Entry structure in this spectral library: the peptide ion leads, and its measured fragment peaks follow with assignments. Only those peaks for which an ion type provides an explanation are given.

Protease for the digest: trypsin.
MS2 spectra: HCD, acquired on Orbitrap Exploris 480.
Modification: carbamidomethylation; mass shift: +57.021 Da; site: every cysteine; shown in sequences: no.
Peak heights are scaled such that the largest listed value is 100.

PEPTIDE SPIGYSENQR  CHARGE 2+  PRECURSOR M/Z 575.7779
[853.378, 100.00%] y7
[966.463, 32.60%] y8
[157.097, 30.84%] a2
[185.092, 30.27%] b2
[633.295, 22.78%] y5
[796.357, 18.24%] y6
[183.149, 14.81%] int. PI-28
[280.166, 7.17%] b3-18
[417.220, 6.26%] y3
[355.198, 6.04%] b4
[175.119, 6.01%] y1
[532.261, 5.96%] y9^2
[136.076, 5.69%] imm(Y)
[211.144, 4.57%] int. PI
[546.263, 4.46%] y4
[298.175, 4.28%] b3
[836.356, 3.94%] y7-17
[268.166, 2.40%] int. PIG
ID confidence: 99%

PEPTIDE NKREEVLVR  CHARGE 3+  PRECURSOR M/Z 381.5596
[387.271, 100.00%] y3
[514.814, 92.08%] y8^2
[175.119, 70.84%] y1
[450.767, 54.29%] y7^2
[274.188, 49.54%] y2
[486.339, 35.98%] y4
[375.884, 25.09%] parent-17^3
[744.424, 15.95%] y6
[657.331, 14.15%] b5
[640.306, 12.23%] b5-17
[112.087, 12.07%] imm(R-17)
[158.092, 11.70%] y1-17
[364.204, 10.76%] y6-17^2
[615.380, 10.34%] y5
[505.803, 9.95%] y8-18^2
[257.161, 9.14%] y2-17
[286.151, 8.66%] int. RE
ID confidence: 99%